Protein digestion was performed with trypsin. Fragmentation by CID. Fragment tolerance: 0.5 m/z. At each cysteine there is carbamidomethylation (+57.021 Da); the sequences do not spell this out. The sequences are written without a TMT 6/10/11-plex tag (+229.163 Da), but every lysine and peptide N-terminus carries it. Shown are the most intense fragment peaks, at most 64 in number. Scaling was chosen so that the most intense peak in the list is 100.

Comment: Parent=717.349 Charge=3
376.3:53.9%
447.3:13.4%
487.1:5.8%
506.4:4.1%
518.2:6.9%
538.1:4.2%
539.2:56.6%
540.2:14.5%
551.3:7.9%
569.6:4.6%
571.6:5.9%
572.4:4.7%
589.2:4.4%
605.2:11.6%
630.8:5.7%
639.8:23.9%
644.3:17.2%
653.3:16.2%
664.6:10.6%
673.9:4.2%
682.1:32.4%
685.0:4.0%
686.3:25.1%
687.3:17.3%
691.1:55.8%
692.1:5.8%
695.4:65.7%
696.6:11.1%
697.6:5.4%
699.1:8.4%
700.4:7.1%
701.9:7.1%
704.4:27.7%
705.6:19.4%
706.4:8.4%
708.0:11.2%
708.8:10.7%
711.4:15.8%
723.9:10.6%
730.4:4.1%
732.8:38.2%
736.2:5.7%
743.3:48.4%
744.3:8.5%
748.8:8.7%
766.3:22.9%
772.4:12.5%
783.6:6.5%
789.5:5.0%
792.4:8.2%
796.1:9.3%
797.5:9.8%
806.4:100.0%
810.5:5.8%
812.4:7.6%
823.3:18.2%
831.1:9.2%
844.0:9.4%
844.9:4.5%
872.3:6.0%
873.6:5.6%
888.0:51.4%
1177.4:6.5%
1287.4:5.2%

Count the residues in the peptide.
The peptide is 14 residues long.

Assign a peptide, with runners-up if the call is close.
DEFDSPEQTEGFYK
Conf.: 0.99
Alternatives: -

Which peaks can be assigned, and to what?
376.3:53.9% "y1"
447.3:13.4% "?"
487.1:5.8% "?"
506.4:4.1% "?"
518.2:6.9% "?"
538.1:4.2% "?"
539.2:56.6% "y2"
540.2:14.5% "y2 isotope"
551.3:7.9% "y7^2+"
569.6:4.6% "?"
571.6:5.9% "?"
572.4:4.7% "?"
589.2:4.4% "b8^2+"
605.2:11.6% "?"
630.8:5.7% "b9-H2O^2+"
639.8:23.9% "b9^2+"
644.3:17.2% "?"
653.3:16.2% "?"
664.6:10.6% "y9^2+"
673.9:4.2% "?"
682.1:32.4% "?"
685.0:4.0% "?"
686.3:25.1% "y3"
687.3:17.3% "?"
691.1:55.8% "?"
692.1:5.8% "?"
695.4:65.7% "b10-H2O^2+"
696.6:11.1% "?"
697.6:5.4% "?"
699.1:8.4% "?"
700.4:7.1% "?"
701.9:7.1% "?"
704.4:27.7% "b10^2+"
705.6:19.4% "?"
706.4:8.4% "?"
708.0:11.2% "y10^2+"
708.8:10.7% "?"
711.4:15.8% "p-H2O^3+"
723.9:10.6% "b11-H2O^2+"
730.4:4.1% "?"
732.8:38.2% "b11^2+"
736.2:5.7% "b4"
743.3:48.4% "y4"
744.3:8.5% "y4 isotope"
748.8:8.7% "?"
766.3:22.9% "?"
772.4:12.5% "?"
783.6:6.5% "?"
789.5:5.0% "?"
792.4:8.2% "?"
796.1:9.3% "?"
797.5:9.8% "b12-H2O^2+"
806.4:100.0% "b12^2+"
810.5:5.8% "?"
812.4:7.6% "?"
823.3:18.2% "b5"
831.1:9.2% "?"
844.0:9.4% "?"
844.9:4.5% "?"
872.3:6.0% "y5"
873.6:5.6% "?"
888.0:51.4% "b13^2+"
1177.4:6.5% "b8"
1287.4:5.2% "?"

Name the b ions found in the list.
b4, b5, b8, b9, b10, b11, b12 and b13.

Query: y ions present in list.
y1, y2, y3, y4, y5, y7, y9 and y10.

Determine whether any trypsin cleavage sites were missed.
None were missed.